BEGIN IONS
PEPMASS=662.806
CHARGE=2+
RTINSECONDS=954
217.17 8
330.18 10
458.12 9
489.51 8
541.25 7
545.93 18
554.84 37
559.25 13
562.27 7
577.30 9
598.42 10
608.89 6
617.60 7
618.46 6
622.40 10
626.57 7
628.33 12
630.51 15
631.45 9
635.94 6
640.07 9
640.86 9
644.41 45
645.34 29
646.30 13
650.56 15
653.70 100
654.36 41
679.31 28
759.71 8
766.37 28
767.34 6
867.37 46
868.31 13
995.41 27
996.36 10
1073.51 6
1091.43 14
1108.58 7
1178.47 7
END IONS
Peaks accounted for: 622.40: y5, 679.31: y6 +G, 766.37: y7 +S, 867.37: y8 +T, 995.41: y9 +Q, 1108.58: y10 +I, 554.84: y10^2, 217.17: b2 +SE, 330.18: b3 +I, 458.12: b4 +Q, 559.25: b5 +T, 646.30: b6 +S, 1091.43: b10, 1178.47: b11 +S, 545.93: y10-18^2, 541.25: b5-18, 628.33: b6-18, 1073.51: b10-18, 653.70: p-18^2, 767.34: y7 iso1, 868.31: y8 iso1, 996.36: y9 iso1
Candidate: SEIQTSGC[Carbamidomethyl]EVSK
Est. probability: 0.99
PTMs: carbamidomethylation on C8
Elemental formula: C52H89N15O23S
Calculated monoisotopic mass: 1323.5976 Da
Backbone bonds with an ion: 8 of 11
Observed mass: 1323.597 Da
Cleavage: one end was not made by the enzyme

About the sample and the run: Experimental condition: run type: standard; material: synthetic tryptic peptide pool. Instrument = Orbitrap Fusion ETD; fragmentation = CID. Expect fragment mass errors of up to 0.5 m/z. Sample: chemically synthesised peptides.